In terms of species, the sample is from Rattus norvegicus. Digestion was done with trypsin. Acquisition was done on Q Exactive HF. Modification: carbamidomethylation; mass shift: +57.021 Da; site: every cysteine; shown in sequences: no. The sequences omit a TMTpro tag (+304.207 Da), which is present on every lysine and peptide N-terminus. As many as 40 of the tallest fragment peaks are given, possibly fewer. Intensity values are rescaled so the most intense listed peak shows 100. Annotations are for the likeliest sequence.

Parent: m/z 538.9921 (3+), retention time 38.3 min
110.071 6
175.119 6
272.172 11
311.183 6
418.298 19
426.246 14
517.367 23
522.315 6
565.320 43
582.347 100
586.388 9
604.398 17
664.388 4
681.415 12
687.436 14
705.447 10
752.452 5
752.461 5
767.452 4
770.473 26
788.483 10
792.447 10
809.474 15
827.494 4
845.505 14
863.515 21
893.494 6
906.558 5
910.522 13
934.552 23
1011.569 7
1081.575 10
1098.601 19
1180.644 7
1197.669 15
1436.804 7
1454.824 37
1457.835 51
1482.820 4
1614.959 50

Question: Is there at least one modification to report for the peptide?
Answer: Nope.

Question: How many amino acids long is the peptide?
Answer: 13 residues in total.

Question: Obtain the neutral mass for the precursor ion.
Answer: The calculation (m/z − 1.00728) × 3 returns 1613.954 Da.

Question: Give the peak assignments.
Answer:
  582.35 y5
  1614.96 precursor
  565.32 y5-NH3
  934.55 b7
  517.37 b2
  863.52 b6
  418.30 b1
  1098.60 y11
  604.40 b3
  809.47 y8
  1197.67 y12
  845.51 b6-H2O
  687.44 b4-H2O
  910.52 y9
  681.42 y6
  272.17 y2
  1081.58 y11-NH3
  792.45 y8-NH3
  788.48 b5-H2O
  705.45 b4
  586.39 b3-H2O
  1011.57 y10
  1180.64 y12-NH3
  893.49 y9-NH3
  311.18 int. PGR
  175.12 y1
  906.56 a7
  752.45 y7
  664.39 y6-NH3

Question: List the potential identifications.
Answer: LVSTTGAVPGRPR (0.99)